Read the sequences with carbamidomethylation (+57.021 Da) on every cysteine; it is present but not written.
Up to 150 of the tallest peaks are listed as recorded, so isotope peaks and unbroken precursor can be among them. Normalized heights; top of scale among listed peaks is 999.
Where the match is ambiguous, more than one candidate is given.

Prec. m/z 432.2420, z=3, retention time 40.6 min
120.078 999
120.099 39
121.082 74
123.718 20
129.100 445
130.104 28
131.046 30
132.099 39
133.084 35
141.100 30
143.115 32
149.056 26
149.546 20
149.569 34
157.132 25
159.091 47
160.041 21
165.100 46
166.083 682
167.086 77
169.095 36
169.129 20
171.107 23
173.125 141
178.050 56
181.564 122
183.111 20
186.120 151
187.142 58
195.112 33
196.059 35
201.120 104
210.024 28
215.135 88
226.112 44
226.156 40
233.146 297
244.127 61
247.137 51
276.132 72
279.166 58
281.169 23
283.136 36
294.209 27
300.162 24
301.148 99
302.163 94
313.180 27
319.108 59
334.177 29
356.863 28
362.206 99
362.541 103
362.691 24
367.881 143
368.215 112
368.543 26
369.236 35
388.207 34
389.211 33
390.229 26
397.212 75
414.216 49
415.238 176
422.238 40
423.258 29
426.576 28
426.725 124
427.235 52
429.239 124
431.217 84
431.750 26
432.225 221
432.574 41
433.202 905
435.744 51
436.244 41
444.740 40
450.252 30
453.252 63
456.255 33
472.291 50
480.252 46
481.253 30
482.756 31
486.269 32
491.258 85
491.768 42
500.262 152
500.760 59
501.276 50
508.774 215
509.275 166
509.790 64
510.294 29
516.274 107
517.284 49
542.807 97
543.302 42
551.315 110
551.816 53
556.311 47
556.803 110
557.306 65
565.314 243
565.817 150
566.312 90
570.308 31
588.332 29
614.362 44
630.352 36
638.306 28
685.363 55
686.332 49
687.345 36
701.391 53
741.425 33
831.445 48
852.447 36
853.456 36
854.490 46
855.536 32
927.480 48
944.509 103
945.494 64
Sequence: GKDKSPKFQLF
How sure: 99%
Other candidates: -
Modifications: none; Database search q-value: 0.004; Measured neutral mass: 1293.704 Da
Assignments: {"120.078": "immonium F", "121.082": "immonium F iso1", "166.083": "y1", "167.086": "y1 iso1", "169.095": "b2-NH3", "186.120": "b2", "244.127": "internal KD", "276.132": "internal FQ", "279.166": "y2", "283.136": "b3-H2O", "301.148": "b3", "313.180": "internal KSP", "362.206": "b7-H2O(2+)", "389.211": "y3-H2O", "390.229": "y6(2+)", "429.239": "b4", "435.744": "b8-H2O(2+)", "436.244": "b8-H2O(2+) iso1", "444.740": "b8(2+)", "500.262": "b9-NH3(2+)", "500.760": "b9-NH3(2+) iso1", "501.276": "internal PKFQ", "508.774": "b9(2+)", "509.275": "b9(2+) iso1", "516.274": "b5", "556.311": "b10-H2O(2+)", "556.803": "b10-NH3(2+)", "557.306": "b10-NH3(2+) iso1", "565.314": "b10(2+)", "565.817": "b10(2+) iso1", "614.362": "internal PKFQL", "741.425": "b7"}

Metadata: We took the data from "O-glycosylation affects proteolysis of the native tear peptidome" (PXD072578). Material from Homo sapiens was analysed. Tear proteins reduced (DTT) and alkylated (IAA), passed through 10 kDa filter; filtrate peptides desalted on Strata-X SPE; nanoLC on Ultimate3000 with Orbitrap Eclipse, HCD-product-dependent ETD/EThcD; Byonic search. Recorded for this sample: material: tear fluid; extract: endogenous peptides (10 kDa filtrate). The samples were not digested with a protease. Fragmentation was carried out by HCD, with Orbitrap Eclipse as the instrument.